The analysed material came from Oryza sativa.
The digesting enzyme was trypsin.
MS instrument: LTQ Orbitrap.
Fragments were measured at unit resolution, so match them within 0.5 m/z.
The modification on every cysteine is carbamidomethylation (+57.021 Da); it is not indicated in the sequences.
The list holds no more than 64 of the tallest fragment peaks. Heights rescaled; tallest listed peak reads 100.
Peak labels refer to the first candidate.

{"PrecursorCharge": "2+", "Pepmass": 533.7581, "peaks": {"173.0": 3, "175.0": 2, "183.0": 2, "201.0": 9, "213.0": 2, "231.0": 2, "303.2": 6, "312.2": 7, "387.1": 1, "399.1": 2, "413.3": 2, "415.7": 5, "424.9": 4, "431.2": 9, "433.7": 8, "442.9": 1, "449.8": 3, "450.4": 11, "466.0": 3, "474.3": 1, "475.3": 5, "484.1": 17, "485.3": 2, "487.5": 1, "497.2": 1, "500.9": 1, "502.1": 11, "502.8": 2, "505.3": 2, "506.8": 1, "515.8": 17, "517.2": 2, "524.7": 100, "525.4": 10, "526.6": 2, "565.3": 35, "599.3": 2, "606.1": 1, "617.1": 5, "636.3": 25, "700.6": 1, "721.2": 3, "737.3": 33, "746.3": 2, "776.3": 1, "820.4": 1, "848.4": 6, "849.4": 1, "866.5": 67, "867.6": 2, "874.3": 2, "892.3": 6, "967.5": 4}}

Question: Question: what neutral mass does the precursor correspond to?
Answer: 1065.502 Da [(m/z − 1.00728) × 2].

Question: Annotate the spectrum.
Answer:
ion	m/z
a2	173.0
b2	201.0
y2	303.2
b3-H2O	312.2
b4-H2O	413.3
b4	431.2
y7++	433.7
y3	450.4
y8-H2O++	475.3
b5-H2O or y8++	484.1
b5	502.1
p-H2O++	524.7
y4	565.3
b6	617.1
y5	636.3
y6	737.3
b7-H2O	746.3
y7-H2O	848.4
y7	866.5
y7 13C	867.6
b8-H2O	874.3
b8	892.3
y8	967.5

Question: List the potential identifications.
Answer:
1. VTETADFQR (99%)

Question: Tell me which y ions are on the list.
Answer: y2, y3, y4, y5, y6, y7 and y8.

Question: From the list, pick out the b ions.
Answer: b2, b4, b5, b6 and b8.

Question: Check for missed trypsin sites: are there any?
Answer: No missed sites.